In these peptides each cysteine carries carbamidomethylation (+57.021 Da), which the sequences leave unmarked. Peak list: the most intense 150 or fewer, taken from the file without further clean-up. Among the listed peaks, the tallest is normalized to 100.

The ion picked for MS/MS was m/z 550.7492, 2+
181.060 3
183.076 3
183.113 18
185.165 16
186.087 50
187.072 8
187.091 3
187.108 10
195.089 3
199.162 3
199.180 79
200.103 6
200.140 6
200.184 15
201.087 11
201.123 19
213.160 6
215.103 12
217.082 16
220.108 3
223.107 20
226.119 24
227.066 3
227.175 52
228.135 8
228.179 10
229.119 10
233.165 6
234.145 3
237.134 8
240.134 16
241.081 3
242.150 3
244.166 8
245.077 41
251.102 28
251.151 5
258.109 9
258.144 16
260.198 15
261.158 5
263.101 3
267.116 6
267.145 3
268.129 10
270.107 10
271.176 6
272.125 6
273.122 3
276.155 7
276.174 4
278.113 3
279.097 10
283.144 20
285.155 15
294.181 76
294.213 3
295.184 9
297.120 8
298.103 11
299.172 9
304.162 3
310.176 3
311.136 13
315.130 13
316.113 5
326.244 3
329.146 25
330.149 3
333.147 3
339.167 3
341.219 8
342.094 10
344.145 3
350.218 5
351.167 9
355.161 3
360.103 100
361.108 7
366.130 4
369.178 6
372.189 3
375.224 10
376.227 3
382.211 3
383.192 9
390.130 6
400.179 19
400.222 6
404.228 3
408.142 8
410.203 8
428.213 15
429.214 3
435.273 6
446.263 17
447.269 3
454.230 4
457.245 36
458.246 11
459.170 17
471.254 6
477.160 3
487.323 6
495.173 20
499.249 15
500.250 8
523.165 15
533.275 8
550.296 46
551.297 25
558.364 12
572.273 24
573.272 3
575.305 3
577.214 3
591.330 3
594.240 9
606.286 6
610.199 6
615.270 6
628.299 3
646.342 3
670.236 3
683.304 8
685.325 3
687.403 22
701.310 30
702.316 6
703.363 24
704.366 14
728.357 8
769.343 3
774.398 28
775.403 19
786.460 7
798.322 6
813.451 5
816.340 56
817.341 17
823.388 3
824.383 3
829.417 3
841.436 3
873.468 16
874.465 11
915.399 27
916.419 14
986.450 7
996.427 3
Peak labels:
m/z 186.087: b2
m/z 187.091: b2 isotope
m/z 267.145: b3-H2O
m/z 268.129: b3-NH3
m/z 285.155: b3
m/z 294.181: y2
m/z 295.184: y2 isotope
m/z 342.094: internal DED-H2O
m/z 344.145: internal VDE
m/z 351.167: y5²⁺
m/z 360.103: internal DED
m/z 361.108: internal DED isotope
m/z 372.189: a4
m/z 390.130: internal EDY-H2O
m/z 400.179: b4
m/z 408.142: internal EDY
m/z 457.245: y3
m/z 458.246: y3 isotope
m/z 459.170: internal VDED
m/z 523.165: internal DEDY
m/z 572.273: y4
m/z 573.272: y4 isotope
m/z 683.304: y5-H2O
m/z 701.310: y5
m/z 702.316: y5 isotope
m/z 798.322: y6-H2O
m/z 816.340: y6
m/z 817.341: y6 isotope
m/z 915.399: y7
m/z 986.450: y8
Candidate sequences:
#1 NAVDEDYFK - 99%
Share of listed intensity explained: 33%
Cleavages seen: 7 of 8
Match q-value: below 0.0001
Protein match: Flagellar protofilament ribbon protein-like protein (LMXM_10_1190, E9ANC9)
Position in protein: 383-391
Taxon: Leishmania mexicana
Order not fixed by the main ion series: F8-K9

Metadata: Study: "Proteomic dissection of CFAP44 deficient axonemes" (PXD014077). The biological material was derived from Leishmania mexicana MHOM/GT/2001/U1103. The digesting enzyme was trypsin. MS2 spectra: HCD, acquired on Q Exactive.